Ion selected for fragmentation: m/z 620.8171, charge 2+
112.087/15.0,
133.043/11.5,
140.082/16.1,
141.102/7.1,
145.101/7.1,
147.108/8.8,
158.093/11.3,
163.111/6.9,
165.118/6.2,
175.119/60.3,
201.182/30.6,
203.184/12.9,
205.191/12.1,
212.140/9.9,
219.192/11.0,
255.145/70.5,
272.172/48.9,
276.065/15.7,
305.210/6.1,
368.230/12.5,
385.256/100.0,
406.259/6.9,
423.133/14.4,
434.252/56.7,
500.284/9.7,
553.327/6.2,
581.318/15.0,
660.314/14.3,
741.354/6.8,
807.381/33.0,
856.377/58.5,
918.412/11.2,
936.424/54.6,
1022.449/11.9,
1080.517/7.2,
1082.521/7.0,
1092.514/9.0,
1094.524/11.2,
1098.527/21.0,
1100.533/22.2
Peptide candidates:
  (itraq8)-EFC(cam)DLPR | 0.99
Elemental formula: C47[13C]7H85N14[15N]O16S
Matched intensity: 67%
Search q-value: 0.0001
Species: Capra hircus
Ions assigned: 112.087 -> R-NH3 immonium | 133.043 -> C(cam) immonium | 158.093 -> y1-NH3 | 175.119 -> y1 | 255.145 -> y2-NH3 | 272.172 -> y2 | 276.065 -> int(C(cam)D) | 305.210 -> tag ion | 368.230 -> y3-NH3 | 385.256 -> y3 | 406.259 -> a1 | 423.133 -> int(FC(cam)D) | 434.252 -> b1 | 500.284 -> y4 | 553.327 -> a2 | 581.318 -> b2 | 660.314 -> y5 | 741.354 -> b3 | 807.381 -> y6 | 856.377 -> b4

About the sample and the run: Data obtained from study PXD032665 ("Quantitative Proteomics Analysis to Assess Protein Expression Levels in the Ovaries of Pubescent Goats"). Sample from Capra hircus. Sample details: strain: Anhui white goat; material: ovary; itraq mix: prepubertal and pubertal ovaries. The digestion used trypsin. Acquisition instrument: Q Exactive HF.